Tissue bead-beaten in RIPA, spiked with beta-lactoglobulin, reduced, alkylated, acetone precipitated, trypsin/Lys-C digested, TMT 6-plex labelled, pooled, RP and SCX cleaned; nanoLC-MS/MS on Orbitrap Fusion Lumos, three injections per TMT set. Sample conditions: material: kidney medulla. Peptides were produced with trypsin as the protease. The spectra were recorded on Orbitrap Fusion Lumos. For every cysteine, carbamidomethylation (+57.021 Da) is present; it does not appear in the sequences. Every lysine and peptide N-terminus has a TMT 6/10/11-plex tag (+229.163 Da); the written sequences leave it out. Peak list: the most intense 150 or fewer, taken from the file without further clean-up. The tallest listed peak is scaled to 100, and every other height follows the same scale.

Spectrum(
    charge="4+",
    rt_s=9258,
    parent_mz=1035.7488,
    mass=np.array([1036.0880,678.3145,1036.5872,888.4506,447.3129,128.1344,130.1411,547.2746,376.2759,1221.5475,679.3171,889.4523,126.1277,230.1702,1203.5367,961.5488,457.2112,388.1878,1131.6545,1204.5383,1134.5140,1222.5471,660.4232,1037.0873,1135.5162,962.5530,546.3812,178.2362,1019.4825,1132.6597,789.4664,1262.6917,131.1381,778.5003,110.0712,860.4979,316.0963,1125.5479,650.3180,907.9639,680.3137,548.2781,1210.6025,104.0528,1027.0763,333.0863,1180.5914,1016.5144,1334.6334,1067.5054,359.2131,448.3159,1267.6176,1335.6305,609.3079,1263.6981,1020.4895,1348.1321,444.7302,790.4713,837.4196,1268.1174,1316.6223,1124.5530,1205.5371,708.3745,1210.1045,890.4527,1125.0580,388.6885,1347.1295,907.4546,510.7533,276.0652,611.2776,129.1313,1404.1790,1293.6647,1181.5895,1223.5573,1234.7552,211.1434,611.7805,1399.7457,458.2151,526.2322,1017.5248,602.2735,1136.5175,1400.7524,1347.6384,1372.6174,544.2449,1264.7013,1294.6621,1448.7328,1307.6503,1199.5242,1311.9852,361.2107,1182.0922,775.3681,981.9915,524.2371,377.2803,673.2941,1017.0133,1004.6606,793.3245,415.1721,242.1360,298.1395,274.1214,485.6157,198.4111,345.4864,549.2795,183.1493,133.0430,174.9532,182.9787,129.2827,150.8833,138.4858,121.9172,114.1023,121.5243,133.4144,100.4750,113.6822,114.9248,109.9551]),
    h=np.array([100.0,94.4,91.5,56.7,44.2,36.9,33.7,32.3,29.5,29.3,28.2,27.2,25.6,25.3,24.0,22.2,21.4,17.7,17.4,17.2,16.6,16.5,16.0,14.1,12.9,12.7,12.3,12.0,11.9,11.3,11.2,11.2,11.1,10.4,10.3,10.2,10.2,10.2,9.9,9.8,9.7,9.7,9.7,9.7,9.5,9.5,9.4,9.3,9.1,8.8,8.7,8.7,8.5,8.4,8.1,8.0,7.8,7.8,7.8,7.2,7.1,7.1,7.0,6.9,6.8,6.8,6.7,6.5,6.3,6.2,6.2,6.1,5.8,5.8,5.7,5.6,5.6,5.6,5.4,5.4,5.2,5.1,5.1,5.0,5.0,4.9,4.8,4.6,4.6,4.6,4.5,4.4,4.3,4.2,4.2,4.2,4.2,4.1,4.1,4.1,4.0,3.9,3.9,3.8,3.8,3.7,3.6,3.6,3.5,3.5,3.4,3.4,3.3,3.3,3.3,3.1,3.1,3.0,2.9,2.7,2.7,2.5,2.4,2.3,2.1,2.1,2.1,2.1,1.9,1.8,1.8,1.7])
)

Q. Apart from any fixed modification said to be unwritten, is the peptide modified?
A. Negative.

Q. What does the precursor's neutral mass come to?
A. 4138.966 Da = 4 × (m/z − 1.00728).

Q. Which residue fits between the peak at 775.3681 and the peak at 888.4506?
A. The interval measures 113.0825 and matches leucine or isoleucine (L/I), residue mass 113.0841.

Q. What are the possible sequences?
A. MGEMPLMDSILCDGLTDAFHNYHMGITAENVAK
Probability correct: 99%
Also possible: n/a

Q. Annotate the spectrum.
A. immonium M (104.0528), immonium H (110.0712), reporter (126.1277), reporter (128.1344), reporter (129.1313), reporter (130.1411), reporter (131.1381), immonium C(cam) (133.0430), int. PL-CO (183.1493), int. PL (211.1434), cleaved tag (230.1702), int. LC (274.1214), int. CD (276.0652), int. CDG (333.0863), b1 (361.2107), y1 (376.2759), y1 M+1 (377.2803), int. HNY (415.1721), y2 (447.3129), y2 M+1 (448.3159), int. PLMD (457.2112), int. PLMD M+1 (458.2151), int. PLMDS (544.2449), y3 (546.3812), b3 (547.2746), b3 M+1 (548.2781), b3 M+2 (549.2795), a4 (650.3180), y4 (660.4232), b4 (678.3145), b4 M+1 (679.3171), b5 (775.3681), y5 (789.4664), y5 M+1 (790.4713), y6 (860.4979), b6 (888.4506), b6 M+1 (889.4523), b6 M+2 (890.4527), y14++ (907.4546), y14++ M+1 (907.9639), y7 (961.5488), y7 M+1 (962.5530), y16++ (1016.5144), y16++ M+1 (1017.0133), b7 (1019.4825), b7 M+1 (1020.4895), y18++ (1124.5530), y18++ M+1 (1125.0580), y9 (1131.6545), y9 M+1 (1132.6597), b8 (1134.5140), b8 M+1 (1135.5162), b8 M+2 (1136.5175), b9-H2O (1203.5367), b9-H2O M+1 (1204.5383), b9-H2O M+2 (1205.5371), b9 (1221.5475), b9 M+1 (1222.5471), b9 M+2 (1223.5573), y10 (1262.6917), y10 M+1 (1263.6981), y10 M+2 (1264.7013), b10-H2O (1316.6223), b10 (1334.6334), b10 M+1 (1335.6305), y22++ (1347.1295), y22++ M+1 (1347.6384), y22++ M+2 (1348.1321), y11 (1399.7457), y11 M+1 (1400.7524)

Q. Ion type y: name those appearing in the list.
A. y1, y2, y3, y4, y5, y6, y7, y9, y10, y11, y14, y16, y18 and y22.